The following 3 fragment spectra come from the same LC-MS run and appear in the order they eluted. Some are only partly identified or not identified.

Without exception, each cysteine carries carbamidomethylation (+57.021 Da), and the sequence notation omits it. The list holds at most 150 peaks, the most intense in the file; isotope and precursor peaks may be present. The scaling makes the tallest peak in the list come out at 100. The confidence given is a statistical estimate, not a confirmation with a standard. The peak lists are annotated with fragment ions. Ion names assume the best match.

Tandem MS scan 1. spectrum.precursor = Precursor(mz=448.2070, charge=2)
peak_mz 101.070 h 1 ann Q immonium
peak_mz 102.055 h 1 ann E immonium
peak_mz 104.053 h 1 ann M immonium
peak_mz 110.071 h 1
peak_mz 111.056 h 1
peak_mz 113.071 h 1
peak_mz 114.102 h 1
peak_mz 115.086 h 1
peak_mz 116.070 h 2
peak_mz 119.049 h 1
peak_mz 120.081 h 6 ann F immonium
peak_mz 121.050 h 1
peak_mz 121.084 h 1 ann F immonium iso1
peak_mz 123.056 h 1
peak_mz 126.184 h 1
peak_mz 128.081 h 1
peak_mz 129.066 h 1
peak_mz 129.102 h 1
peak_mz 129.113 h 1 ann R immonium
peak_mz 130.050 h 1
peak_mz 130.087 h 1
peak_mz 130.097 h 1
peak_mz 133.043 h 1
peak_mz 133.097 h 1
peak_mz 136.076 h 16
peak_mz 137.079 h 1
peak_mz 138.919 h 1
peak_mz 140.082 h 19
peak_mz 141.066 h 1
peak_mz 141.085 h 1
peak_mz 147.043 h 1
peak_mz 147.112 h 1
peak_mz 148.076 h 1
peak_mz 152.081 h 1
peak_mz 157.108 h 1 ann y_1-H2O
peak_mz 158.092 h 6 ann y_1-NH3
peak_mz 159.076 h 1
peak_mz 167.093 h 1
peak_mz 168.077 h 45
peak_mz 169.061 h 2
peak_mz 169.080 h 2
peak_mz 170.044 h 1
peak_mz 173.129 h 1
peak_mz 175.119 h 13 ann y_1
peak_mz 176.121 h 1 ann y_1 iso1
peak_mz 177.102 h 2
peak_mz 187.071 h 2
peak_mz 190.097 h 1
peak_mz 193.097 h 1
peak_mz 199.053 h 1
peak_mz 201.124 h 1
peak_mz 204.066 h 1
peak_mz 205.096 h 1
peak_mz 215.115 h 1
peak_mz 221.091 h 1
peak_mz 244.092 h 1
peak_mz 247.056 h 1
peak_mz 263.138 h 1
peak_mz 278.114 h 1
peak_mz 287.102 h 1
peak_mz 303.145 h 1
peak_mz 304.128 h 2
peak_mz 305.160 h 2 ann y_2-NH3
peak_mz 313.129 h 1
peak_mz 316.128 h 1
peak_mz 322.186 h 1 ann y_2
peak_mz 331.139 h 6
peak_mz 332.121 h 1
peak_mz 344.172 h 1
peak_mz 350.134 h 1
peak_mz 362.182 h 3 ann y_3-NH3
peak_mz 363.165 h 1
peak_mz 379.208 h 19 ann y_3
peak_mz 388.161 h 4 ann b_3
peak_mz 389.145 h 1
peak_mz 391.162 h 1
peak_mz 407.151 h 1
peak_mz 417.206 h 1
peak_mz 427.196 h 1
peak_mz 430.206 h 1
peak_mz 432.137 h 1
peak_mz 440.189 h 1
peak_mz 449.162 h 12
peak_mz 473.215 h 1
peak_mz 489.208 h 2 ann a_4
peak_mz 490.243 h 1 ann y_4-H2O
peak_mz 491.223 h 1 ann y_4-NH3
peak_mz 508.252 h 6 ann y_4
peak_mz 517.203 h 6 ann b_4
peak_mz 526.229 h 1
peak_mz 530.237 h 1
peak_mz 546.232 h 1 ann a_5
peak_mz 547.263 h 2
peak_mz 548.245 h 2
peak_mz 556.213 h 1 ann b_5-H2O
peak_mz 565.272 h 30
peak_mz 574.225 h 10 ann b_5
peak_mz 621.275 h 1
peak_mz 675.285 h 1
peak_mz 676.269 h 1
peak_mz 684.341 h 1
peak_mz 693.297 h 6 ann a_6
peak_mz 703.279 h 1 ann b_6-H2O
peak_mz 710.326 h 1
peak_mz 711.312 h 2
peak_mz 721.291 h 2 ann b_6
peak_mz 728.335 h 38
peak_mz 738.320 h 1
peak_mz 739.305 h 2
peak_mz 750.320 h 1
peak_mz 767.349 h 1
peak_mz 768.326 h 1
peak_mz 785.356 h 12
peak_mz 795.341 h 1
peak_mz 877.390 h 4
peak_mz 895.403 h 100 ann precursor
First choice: MQQEGFR
Confidence: low

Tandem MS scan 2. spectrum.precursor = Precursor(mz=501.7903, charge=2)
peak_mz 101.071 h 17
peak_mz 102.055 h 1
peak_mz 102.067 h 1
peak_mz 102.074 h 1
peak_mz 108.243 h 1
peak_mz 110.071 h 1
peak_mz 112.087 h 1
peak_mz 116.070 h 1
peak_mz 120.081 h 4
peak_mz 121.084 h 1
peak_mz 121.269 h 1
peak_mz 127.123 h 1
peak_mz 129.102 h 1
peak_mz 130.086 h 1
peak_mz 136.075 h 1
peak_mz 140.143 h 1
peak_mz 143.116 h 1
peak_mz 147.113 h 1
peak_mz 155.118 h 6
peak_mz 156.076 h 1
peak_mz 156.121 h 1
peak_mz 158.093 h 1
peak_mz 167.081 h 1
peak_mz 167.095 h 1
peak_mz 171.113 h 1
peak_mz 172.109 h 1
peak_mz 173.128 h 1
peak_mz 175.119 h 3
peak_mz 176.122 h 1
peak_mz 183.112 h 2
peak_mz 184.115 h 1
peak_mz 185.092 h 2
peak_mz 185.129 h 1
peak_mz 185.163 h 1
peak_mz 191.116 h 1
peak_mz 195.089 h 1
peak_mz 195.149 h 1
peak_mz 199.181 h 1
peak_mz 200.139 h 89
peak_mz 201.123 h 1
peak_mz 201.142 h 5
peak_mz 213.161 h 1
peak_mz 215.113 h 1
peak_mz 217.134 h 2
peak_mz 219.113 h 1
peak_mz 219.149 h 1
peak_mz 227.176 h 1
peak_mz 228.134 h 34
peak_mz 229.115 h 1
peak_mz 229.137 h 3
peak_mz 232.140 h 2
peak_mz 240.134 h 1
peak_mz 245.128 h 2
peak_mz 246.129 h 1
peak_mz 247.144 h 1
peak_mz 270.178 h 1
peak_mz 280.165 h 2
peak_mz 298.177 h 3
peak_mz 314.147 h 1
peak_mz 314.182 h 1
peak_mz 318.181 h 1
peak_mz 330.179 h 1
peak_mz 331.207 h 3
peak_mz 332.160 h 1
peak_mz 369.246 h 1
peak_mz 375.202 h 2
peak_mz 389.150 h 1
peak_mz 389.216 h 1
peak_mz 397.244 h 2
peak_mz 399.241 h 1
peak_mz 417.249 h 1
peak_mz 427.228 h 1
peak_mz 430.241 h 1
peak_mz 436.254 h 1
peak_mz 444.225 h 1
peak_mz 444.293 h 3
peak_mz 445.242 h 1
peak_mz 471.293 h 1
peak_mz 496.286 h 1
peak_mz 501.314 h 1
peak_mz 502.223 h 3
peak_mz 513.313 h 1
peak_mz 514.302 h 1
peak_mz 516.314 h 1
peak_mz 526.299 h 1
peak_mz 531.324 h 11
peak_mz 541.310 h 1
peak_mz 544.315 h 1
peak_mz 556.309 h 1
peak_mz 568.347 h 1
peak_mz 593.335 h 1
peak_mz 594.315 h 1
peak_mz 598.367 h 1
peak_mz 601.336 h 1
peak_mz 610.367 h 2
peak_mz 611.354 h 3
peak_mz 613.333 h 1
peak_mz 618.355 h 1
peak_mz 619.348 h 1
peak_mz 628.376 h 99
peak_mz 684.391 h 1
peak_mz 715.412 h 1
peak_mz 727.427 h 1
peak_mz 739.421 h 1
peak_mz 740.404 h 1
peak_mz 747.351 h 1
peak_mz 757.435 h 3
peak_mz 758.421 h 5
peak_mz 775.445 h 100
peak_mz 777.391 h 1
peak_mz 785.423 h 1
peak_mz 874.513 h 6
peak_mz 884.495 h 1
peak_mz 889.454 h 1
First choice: unidentified

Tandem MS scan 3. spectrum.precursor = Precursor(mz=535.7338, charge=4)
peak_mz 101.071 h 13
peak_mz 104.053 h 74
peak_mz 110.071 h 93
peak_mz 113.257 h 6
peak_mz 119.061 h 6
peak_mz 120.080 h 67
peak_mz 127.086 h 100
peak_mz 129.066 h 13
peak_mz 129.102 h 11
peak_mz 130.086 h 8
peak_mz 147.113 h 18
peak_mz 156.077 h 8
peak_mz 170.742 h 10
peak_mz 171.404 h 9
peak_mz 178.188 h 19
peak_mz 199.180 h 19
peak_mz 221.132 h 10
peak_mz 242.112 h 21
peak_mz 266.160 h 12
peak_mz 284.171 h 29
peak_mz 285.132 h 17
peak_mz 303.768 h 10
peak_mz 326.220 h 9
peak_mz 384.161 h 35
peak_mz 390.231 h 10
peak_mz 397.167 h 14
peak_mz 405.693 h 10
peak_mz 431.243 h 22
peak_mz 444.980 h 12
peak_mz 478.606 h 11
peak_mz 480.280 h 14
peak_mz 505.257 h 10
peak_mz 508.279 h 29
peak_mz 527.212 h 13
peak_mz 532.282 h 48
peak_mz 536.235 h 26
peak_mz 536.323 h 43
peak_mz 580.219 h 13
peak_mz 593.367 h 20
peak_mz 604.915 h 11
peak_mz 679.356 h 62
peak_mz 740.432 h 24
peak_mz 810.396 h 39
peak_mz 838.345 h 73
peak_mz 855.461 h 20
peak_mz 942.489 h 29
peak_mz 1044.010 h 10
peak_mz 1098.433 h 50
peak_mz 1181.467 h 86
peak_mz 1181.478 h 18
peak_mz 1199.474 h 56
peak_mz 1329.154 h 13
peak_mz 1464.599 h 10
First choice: no peptide assigned

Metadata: Proteins were subjected to digestion with trypsin. Spectrometer: Orbitrap Fusion Lumos.